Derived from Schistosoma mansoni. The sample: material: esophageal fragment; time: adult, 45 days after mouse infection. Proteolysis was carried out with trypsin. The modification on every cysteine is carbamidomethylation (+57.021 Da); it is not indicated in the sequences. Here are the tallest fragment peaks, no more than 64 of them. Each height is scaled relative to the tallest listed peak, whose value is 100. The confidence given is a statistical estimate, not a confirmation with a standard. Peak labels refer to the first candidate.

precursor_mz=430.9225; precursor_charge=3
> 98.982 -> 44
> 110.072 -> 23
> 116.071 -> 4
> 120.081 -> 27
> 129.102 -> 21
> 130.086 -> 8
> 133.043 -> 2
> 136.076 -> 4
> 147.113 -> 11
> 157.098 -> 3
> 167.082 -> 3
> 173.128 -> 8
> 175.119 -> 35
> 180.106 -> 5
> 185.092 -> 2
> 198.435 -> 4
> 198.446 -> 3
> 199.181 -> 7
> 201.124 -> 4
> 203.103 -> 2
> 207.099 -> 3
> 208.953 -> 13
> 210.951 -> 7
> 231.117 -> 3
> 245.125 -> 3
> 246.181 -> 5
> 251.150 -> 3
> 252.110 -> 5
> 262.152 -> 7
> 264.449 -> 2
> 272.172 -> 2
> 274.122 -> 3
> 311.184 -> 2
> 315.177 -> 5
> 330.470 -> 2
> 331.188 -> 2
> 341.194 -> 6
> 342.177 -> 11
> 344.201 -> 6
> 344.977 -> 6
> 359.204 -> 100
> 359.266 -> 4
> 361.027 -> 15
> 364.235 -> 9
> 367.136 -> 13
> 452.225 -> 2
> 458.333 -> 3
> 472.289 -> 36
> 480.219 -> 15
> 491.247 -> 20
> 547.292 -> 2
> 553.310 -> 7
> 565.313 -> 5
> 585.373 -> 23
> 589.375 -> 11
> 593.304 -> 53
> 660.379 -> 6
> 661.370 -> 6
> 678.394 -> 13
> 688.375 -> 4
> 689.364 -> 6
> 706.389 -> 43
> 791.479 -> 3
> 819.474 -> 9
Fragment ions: immonium H (110.072), internal PS-CO (157.098), internal PS-H2O (167.082), y1 (175.119), y3(2+) (180.106), internal PS (185.092), a2 (199.181), y2-NH3 (245.125), internal LH (251.150), internal HN (252.110), y2 (262.152), y3-H2O (341.194), y3-NH3 (342.177), y3 (359.204), b3 (364.235), internal HND (367.136), y4 (472.289), internal LHND (480.219), a5 (565.313), y5 (585.373), b5 (593.304), a6 (678.394), b6-H2O (688.375), b6-NH3 (689.364), b6 (706.389), a7 (791.479), b7 (819.474)
Shortlist:
* LLHNDILLPSR - very strong
Molecular formula: C58H99N17O16
Error: +0.1 ppm
Bond coverage: 7 of 10
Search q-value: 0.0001
Organism: Schistosoma mansoni
Order not fixed by the main ion series: L1-H3, N4-D5